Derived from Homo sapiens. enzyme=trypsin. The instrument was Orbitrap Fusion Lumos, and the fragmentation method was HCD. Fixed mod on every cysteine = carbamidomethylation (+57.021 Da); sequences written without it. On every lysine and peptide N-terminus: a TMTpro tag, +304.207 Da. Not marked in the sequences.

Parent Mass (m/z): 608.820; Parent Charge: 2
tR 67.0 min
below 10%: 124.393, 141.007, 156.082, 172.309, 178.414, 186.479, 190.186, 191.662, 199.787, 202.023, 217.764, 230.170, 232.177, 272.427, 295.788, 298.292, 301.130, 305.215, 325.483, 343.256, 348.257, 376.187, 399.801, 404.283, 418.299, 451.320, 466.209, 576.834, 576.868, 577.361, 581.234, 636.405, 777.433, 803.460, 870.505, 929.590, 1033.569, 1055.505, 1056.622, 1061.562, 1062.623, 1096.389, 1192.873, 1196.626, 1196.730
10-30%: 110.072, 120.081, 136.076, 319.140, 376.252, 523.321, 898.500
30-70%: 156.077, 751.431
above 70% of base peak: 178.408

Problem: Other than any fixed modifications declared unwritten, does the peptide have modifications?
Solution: Nope.

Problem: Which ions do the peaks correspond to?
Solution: 156.077 = y1 +H, 319.140 = y2 +Y, 466.209 = y3 +F, 581.234 = y4 +D, 376.252 = b1 +A, 523.321 = b2 +F, 636.405 = b3 +L, 751.431 = b4 +D, 898.500 = b5 +F, 1061.562 = b6 +Y, 301.130 = y2-H2O, 348.257 = a1, 870.505 = a5, 1033.569 = a6, 376.187 = int(FLD), 110.072 = H immonium, 120.081 = F immonium, 136.076 = Y immonium, 305.215 = intact tag

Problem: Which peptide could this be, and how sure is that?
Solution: AFLDFYH
Confidence in the match: 99%

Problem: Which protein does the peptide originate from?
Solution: Rho guanine nucleotide exchange factor 1 (ARHGEF1, Q92888), residues 95 to 101.

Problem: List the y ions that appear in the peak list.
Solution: y1, y2, y3 and y4.

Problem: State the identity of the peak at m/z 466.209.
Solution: For m/z 466.209, the assignment is y3: the last 3 residues (FYH), charge 1+.